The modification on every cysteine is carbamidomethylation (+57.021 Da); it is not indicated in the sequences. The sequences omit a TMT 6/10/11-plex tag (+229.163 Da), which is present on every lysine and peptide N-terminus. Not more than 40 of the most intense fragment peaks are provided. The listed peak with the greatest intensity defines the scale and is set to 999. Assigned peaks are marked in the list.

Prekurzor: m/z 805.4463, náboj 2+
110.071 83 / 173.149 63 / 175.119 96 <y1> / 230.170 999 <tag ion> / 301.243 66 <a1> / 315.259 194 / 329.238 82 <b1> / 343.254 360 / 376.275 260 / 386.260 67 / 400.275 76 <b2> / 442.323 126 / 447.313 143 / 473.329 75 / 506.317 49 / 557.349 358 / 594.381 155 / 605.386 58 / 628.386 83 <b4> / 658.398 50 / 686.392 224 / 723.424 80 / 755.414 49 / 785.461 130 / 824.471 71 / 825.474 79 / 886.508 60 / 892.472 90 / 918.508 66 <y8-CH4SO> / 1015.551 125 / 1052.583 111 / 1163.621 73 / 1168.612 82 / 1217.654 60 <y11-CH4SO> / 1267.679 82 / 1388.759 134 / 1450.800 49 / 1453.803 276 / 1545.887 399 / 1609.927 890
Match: VALDM[+15.9949]TTLTIMR [0.55]; else VALDMTTLTIM[+15.9949]R [0.35]
Source protein: 26S proteasome regulatory subunit 10B (PSMC6, P62333); Organism: Homo sapiens; Neutral mass: 1608.878 Da

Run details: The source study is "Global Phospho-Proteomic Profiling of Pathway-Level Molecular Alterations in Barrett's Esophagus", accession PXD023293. The sample is from Homo sapiens. Experimental condition: material: esophageal biopsy; multiplexed: Barrett's esophagus, paired adjacent normal and non-Barrett's control biopsies. Digestion: trypsin. Data were collected on Q Exactive HF-X. These are deconvoluted peaks, so an ion of higher charge, the precursor included, can appear at its 1+ m/z.